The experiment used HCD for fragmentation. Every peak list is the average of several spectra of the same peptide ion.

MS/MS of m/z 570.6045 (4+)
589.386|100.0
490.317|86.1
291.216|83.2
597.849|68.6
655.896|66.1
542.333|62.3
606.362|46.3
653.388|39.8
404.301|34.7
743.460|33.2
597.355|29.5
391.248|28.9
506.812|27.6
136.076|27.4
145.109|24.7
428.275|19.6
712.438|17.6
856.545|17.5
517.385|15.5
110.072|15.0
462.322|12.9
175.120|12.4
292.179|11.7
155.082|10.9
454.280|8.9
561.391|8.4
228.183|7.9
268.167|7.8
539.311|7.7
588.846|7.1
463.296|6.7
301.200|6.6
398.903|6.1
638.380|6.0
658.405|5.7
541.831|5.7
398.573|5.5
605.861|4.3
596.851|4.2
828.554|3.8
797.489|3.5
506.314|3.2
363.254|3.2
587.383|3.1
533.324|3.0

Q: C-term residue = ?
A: Lysine (K)

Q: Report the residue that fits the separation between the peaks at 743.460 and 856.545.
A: Taking the difference yields 113.085, in agreement with leucine or isoleucine (L/I), residue mass 113.084.

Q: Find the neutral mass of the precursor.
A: In daltons, 2278.389, from (m/z − 1.00728) × 4.

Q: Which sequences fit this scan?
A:
  (+144.10)-FVVVPGIIVQASK(+144.10)PQHK(+144.10)	99%

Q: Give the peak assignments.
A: 110.072 (imm. H); 145.109 (intact tag); 155.082 (PG internal); 268.167 (PGI internal); 291.216 (y1); 292.179 (b1); 363.254 (a2); 391.248 (b2); 428.275 (y2); 462.322 (a3); 463.296 (y5^2); 490.317 (b3); 506.812 (y6^2); 533.324 (y7-H2O^2); 539.311 (y3-NH3); 542.333 (y7^2); 561.391 (a4); 589.386 (b4); 597.849 (y8-NH3^2); 606.362 (y8^2); 653.388 (y4); 655.896 (y9^2); 712.438 (y10^2); 743.460 (b6); 797.489 (y12^2); 828.554 (a7); 856.545 (b7)

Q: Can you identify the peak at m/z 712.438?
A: m/z 712.438 = y10^2; the last 10 residues (IVQASKPQHK), charge 2+.

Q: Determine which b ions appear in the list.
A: b1, b2, b3, b4, b6 and b7.

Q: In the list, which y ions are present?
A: y1, y2, y4, y5, y6, y7, y8, y9, y10 and y12.